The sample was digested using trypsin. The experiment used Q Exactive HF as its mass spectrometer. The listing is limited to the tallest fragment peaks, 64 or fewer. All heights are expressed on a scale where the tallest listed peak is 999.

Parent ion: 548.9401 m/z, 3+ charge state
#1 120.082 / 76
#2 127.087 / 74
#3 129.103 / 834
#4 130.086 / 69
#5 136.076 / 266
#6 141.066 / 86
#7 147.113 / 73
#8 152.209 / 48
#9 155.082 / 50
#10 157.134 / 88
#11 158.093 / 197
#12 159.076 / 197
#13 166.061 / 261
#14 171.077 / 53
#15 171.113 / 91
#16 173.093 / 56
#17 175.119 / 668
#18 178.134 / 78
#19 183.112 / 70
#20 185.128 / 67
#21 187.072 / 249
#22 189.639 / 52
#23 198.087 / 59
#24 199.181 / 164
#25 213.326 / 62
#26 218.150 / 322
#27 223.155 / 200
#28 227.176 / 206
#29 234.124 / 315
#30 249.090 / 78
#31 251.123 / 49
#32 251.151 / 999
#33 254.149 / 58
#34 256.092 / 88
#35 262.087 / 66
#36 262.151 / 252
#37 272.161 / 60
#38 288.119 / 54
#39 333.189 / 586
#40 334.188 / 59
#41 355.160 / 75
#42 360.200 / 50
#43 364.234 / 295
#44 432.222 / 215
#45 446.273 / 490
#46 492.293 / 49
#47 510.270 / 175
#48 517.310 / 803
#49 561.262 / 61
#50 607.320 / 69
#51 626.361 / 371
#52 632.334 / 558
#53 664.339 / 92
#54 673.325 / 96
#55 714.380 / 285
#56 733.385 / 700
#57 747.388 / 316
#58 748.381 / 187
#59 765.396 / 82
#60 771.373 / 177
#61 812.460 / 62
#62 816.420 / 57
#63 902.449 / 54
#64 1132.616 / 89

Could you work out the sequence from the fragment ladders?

The neutral mass of the precursor (m/z 548.9401, 3+) is 1643.798 Da.

From a start of water plus a proton (19.018), the y ions read from the C-terminal end:
y1 175.119: +156.101 = R
y2 262.151: +87.032 = S
y3 333.189: +71.038 = A
y4 446.273: +113.084 = L/I
y5 517.310: +71.037 = A
y6 632.334: +115.024 = D
y7 733.385: +101.051 = T
Difference between MH+ and the last y ion: 911.42 = an open gap

b-ion series, N-terminus onward, starting at 1.007 (a proton):
b2 251.151: +250.144 = a gap that could be H + L/I
b3 364.234: +113.083 = L/I
b 492.293: +128.059 = a gap that could be Q, or A + G
b 607.320: +115.027 = D
b 664.339: +57.019 = G
b 765.396: +101.057 = T

b 765.396 plus y 733.385 differs from the neutral mass plus two protons by 147.03 = M(+15.99)

Partial sequence: [gap 250.144]L[gap 128.059]DGTM[+15.9949]TDALASR. Mass does not tell L from I, so L stands for either.

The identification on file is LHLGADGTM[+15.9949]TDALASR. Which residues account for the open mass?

- LH: calculated 250.143, observed 250.144
- GA: calculated 128.059, observed 128.059
Calculated mass 1643.794 Da; observed 1643.798 Da.

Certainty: 0.99
Peaks accounted for:
| m/z | ion |
|---|---|
| 141.066 | int(GT-H2O) |
| 157.134 | int(AL-CO) |
| 158.093 | y1-NH3 |
| 159.076 | int(GT) |
| 171.113 | int(LG) |
| 175.119 | y1 |
| 185.128 | int(AL) |
| 187.072 | int(AD) |
| 223.155 | a2 |
| 249.090 | int(TM[+15.9949]) |
| 251.151 | b2 |
| 254.149 | int(LAS-H2O) |
| 262.151 | y2 |
| 272.161 | int(LAS) |
| 288.119 | int(TDA) |
| 333.189 | y3 |
| 364.234 | b3 |
| 446.273 | y4 |
| 492.293 | b5 |
| 517.310 | y5 |
| 607.320 | b6 |
| 632.334 | y6 |
| 664.339 | b7 |
| 733.385 | y7 |
| 765.396 | b8 |
| 816.420 | y8-CH4SO |